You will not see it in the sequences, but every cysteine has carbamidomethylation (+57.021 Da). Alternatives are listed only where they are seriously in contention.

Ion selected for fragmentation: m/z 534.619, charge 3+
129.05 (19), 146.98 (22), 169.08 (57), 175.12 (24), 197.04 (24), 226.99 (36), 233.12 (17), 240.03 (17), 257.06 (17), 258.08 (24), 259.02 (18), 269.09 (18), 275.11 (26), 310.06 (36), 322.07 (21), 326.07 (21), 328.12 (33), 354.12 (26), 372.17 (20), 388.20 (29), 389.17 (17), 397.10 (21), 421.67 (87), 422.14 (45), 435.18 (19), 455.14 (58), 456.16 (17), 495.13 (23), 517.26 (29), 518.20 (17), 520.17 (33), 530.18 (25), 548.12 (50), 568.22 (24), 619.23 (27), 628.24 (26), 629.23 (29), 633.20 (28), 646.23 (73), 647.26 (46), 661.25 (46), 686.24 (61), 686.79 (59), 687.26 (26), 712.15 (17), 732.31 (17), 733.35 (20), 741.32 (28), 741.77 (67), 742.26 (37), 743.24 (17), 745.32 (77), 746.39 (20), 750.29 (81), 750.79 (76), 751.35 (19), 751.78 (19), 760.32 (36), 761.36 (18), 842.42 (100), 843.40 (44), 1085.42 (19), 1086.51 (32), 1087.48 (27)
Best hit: IPETYGVPVEEIQK (very high)
Molecular formula: C73H116N16O24; Share of listed intensity explained: 34%; Cleavages seen: 8 of 13; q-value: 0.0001; Protein's organism: Trichodesmium erythraeum
Ions assigned:
- y(1)-H2O, 129.05
- y(1), 146.98
- y(2)-H2O, 257.06
- y(2)-NH3, 258.08
- y(2), 275.11
- y(3), 388.20
- y(7)(2+), 421.67
- y(4), 517.26
- y(5)-H2O, 628.24
- y(5)-NH3, 629.23
- y(5), 646.23
- b(6), 661.25
- y(6), 745.32
- y(6) M+1, 746.39
- b(7), 760.32
- b(7) M+1, 761.36
- y(7), 842.42
- y(7) M+1, 843.40
- b(10), 1085.42

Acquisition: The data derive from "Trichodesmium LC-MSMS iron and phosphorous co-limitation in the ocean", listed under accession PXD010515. Organism: Trichodesmium erythraeum IMS101. The sample: strain: IMS101. Digested with trypsin. The experiment used Orbitrap Fusion as its mass spectrometer. Low-resolution MS/MS; allow 0.5 m/z on fragment masses.